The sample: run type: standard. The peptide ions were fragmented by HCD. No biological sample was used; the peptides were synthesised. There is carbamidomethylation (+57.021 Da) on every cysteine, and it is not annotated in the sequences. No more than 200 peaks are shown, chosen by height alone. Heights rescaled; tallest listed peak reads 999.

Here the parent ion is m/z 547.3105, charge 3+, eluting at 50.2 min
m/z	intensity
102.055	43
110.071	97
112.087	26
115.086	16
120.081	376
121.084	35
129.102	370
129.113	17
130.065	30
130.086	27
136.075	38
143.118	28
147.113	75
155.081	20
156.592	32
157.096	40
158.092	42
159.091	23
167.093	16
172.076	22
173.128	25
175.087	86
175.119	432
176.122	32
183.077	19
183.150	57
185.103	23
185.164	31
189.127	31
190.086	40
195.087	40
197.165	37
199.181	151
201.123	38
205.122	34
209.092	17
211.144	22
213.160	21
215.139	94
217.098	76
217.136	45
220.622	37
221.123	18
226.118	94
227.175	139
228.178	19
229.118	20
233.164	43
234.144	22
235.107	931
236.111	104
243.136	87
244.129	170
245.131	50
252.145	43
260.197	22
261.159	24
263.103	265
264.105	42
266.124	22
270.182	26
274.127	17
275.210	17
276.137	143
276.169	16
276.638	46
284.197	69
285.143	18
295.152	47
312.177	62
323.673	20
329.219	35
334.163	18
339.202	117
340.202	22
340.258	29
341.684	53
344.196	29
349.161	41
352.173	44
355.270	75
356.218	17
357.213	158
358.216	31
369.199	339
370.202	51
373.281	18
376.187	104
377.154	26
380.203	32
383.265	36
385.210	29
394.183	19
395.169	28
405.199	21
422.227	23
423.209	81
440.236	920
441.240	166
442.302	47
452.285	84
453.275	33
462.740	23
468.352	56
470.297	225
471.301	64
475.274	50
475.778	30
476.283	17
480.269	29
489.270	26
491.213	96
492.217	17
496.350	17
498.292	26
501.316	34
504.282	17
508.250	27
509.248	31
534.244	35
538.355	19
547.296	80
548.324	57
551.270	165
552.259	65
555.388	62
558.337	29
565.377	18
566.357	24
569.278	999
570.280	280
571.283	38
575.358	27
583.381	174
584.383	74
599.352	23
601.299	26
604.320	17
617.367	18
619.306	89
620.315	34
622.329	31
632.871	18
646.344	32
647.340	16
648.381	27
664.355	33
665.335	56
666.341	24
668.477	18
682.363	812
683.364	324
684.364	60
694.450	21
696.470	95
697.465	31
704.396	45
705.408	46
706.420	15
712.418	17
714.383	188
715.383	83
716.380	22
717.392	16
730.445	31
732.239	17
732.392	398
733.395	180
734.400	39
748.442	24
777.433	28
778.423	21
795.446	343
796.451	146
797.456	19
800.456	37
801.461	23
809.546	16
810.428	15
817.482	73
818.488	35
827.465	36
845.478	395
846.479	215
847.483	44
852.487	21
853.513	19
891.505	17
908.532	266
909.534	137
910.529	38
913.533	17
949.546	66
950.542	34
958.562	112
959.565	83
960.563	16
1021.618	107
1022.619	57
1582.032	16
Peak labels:
569.278  y5
235.107  a2
440.236  y4
682.363  y6
175.119  y1
732.392  b6
845.478  b7
120.081  imm. F
795.446  y7
369.199  y3
683.364  y6 isotope
570.280  y5 isotope
908.532  y8
263.103  b2
470.297  internal IDKL
846.479  b7 isotope
714.383  b6-H2O
733.395  b6 isotope
244.129  internal DK
441.240  y4 isotope
551.270  y5-H2O
357.213  internal IDK
199.181  internal LL-CO
796.451  y7 isotope
276.137  y5-H2O 2+
227.175  internal LL
909.534  y8 isotope
958.562  b8
1021.618  y9
236.111  a2 isotope
376.187  b3
110.071  imm. H
491.213  b4
215.139  internal LE-CO
619.306  b5
243.136  internal LE
959.565  b8 isotope
715.383  b6-H2O isotope
423.209  y4-NH3
355.270  internal KLL
817.482  a7
471.301  internal IDKL isotope
312.177  y2
684.364  y6 2nd isotope
1022.619  y9 isotope
468.352  internal KLLI
665.335  y6-NH3
341.684  y6 2+
370.202  y3 isotope
245.131  internal DK isotope
295.152  y2-NH3
276.638  y5-H2O 2+ isotope
704.396  a6
847.483  b7 2nd isotope
352.173  y3-NH3
233.164  internal FI-CO
102.055  imm. E
264.105  b2 isotope
158.092  y1-NH3
195.087  internal GH
734.400  b6 2nd isotope
571.283  y5 2nd isotope
201.123  internal ID-CO
910.529  y8 2nd isotope
220.622  y4 2+
827.465  b7-H2O
818.488  a7 isotope
121.084  imm. F isotope
620.315  b5 isotope
664.355  y6-H2O
156.592  y2 2+
176.122  y1 isotope
358.216  internal IDK isotope
340.258  internal LLI
395.169  internal EAGH
777.433  y7-H2O
575.358  y10 2+
601.299  b5-H2O
112.087  imm. R-NH3
666.341  y6-NH3 isotope
261.159  internal FI
566.357  y10-H2O 2+
422.227  y4-H2O
185.103  y3 2+
266.124  internal AGH
716.380  b6-H2O 2nd isotope
778.423  y7-NH3
229.118  internal ID
797.456  y7 2nd isotope
228.178  internal LL isotope
285.143  y5 2+
221.123  y4 2+ isotope
632.871  y11 2+
129.113  imm. R
492.217  b4 isotope
356.218  internal ILE
891.505  y8-NH3
504.282  internal FIDK
167.093  internal GH-CO
960.563  b8 2nd isotope
Match: DFIDKLLILEAGHR, 99%
Molecular formula: C75H122N20O21; Calculated monoisotopic mass: 1638.9093 Da; Mass error: +0.2 ppm; Cleavages seen: 12 of 13; Precursor neutral mass: 1638.910 Da; Order not shown by the fragments: D1-F2